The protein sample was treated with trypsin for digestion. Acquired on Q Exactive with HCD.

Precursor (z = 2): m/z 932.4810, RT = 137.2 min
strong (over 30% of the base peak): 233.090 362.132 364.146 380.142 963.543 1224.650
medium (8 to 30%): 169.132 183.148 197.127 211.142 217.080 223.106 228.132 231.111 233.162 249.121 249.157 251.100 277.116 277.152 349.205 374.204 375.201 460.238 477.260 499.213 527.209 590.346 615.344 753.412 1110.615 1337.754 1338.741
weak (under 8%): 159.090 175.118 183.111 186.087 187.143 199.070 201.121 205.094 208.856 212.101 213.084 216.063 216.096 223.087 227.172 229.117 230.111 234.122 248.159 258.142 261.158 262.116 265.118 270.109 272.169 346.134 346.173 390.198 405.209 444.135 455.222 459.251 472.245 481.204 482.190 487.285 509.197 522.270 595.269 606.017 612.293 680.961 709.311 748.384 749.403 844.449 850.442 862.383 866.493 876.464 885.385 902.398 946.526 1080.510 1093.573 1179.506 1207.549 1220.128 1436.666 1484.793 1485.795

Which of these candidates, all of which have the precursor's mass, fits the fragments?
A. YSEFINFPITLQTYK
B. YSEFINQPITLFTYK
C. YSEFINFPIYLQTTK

It is C, YSEFINFPIYLQTTK. Matched ions (b and y): 10 for A, 7 for B and 13 for C.

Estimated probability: 99%
Ions assigned: PI-CO internal = 183.148, SE-H2O internal = 199.070, PI internal = 211.142, QT-H2O internal = 212.101, SE internal = 217.080, a(2) = 223.106, IN internal = 228.132, QT internal = 230.111, b(2)-H2O = 233.090, FI-CO internal = 233.162, NF-CO internal = 234.122, y(2) = 248.159, EF-CO internal = 249.121, IY-CO internal = 249.157, b(2) = 251.100, FI internal = 261.158, NF internal = 262.116, EF internal = 277.116, IY internal = 277.152, SEF-H2O internal = 346.134, y(3) = 349.205, b(3)-H2O = 362.132, SEF internal = 364.146, PIY internal = 374.204, FIN internal = 375.201, b(3) = 380.142, EFI internal = 390.198, YLQ internal = 405.209, y(4)-H2O = 459.251, y(4)-NH3 = 460.238, y(4) = 477.260, PIYL internal = 487.285, a(4) = 499.213, b(4)-H2O = 509.197, FINF internal = 522.270, b(4) = 527.209, y(5) = 590.346, PIYLQ internal = 615.344, y(6) = 753.412, y(7) = 866.493, y(8)-NH3 = 946.526, y(8) = 963.543, y(9)-NH3 = 1093.573, y(9) = 1110.615, y(10) = 1224.650, y(12) = 1484.793, y(12) M+1 = 1485.795